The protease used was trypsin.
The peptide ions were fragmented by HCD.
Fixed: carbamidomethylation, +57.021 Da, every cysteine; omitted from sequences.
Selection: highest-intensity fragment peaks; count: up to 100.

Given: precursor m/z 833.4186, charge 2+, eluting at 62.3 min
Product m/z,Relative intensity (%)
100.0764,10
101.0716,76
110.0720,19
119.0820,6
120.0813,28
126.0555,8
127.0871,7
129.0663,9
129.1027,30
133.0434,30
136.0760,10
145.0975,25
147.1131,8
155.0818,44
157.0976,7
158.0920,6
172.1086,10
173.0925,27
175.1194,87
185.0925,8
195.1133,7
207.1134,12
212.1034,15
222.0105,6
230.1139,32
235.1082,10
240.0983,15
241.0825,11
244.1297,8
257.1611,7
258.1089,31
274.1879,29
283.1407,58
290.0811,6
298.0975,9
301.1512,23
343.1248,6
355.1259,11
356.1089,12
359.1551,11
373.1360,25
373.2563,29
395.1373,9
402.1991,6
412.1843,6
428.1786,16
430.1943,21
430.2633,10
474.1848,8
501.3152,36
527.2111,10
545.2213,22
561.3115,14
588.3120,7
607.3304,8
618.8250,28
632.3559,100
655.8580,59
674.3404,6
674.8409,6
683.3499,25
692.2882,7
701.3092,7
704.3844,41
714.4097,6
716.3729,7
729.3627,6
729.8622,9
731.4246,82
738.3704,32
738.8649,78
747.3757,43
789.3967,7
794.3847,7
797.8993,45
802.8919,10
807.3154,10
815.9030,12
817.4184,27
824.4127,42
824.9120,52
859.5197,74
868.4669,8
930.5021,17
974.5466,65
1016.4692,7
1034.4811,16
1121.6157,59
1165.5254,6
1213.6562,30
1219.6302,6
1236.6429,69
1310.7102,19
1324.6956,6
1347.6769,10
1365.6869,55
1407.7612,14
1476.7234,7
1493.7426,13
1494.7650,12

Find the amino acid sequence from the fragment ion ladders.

Neutral mass 1664.823 Da (precursor m/z 833.4186, 2+).

From a start of water plus a proton (19.018), the y ions read from the C-terminal end:
y1 175.1194: +156.1016 = R
y2 274.1879: +99.0685 = V
y3 373.2563: +99.0684 = V
y4 501.3152: +128.0589 = Q
y5 632.3559: +131.0407 = M
y6 731.4246: +99.0687 = V
y7 859.5197: +128.0951 = K
y8 974.5466: +115.0269 = D
y9 1121.6157: +147.0691 = F
y10 1236.6429: +115.0272 = D
y11 1365.6869: +129.0440 = E
y12 1493.7426: +128.0557 = Q
From the last y ion to the whole peptide (MH+): 172.09 = a gap that fits A + T (order open)

The b-ion series, read from the N-terminus, with a start of 1.007 (one proton):
b2 173.0925: +172.0852 = a gap that fits A + T (order open)
b3 301.1512: +128.0587 = Q
b4 430.1943: +129.0431 = E
b5 545.2213: +115.0270 = D
b6 692.2882: +147.0669 = F
b7 807.3154: +115.0272 = D
b9 1034.4811: +227.1657 = a gap that fits K + V (order open)
b10 1165.5254: +131.0443 = M

That gives [172.0852 Da]QEDFDKVMQVVR; these steps do not settle the rest.

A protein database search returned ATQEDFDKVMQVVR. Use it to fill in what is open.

The gap of 172.0852 is AT, calculated 172.085.
Calculated mass 1664.819 Da; observed 1664.823 Da.

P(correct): 0.99
Fragment ions:
imm Q: 101.07
imm F: 120.08
a2: 145.10
b2-H2O: 155.08
y1-NH3: 158.09
b2: 173.09
y1: 175.12
int TQ-H2O: 212.10
int TQ: 230.11
int QE-H2O: 240.10
int DK: 244.13
y2-NH3: 257.16
int QE: 258.11
y2: 274.19
b3-H2O: 283.14
b3: 301.15
int QED-H2O: 355.13
int TQE: 359.16
int QED: 373.14
y3: 373.26
a4: 402.20
b4-H2O: 412.18
b4: 430.19
y7++: 430.26
int TQED: 474.18
y4: 501.32
b5-H2O: 527.21
b5: 545.22
y9++: 561.31
y10++: 618.83
y5: 632.36
y11-H2O++: 674.34
y11-H2O++ iso1: 674.84
y11++: 683.35
b6: 692.29
y6: 731.42
y12-H2O++: 738.37
y12-NH3++: 738.86
y12++: 747.38
y13++: 797.90
b7: 807.32
precursor-H2O++: 824.41
precursor-NH3++: 824.91
y7: 859.52
y8: 974.55
b9-H2O: 1016.47
b9: 1034.48
y9: 1121.62
b10: 1165.53
y10: 1236.64
y11-H2O: 1347.68
y11: 1365.69
y12-NH3: 1476.72
y12: 1493.74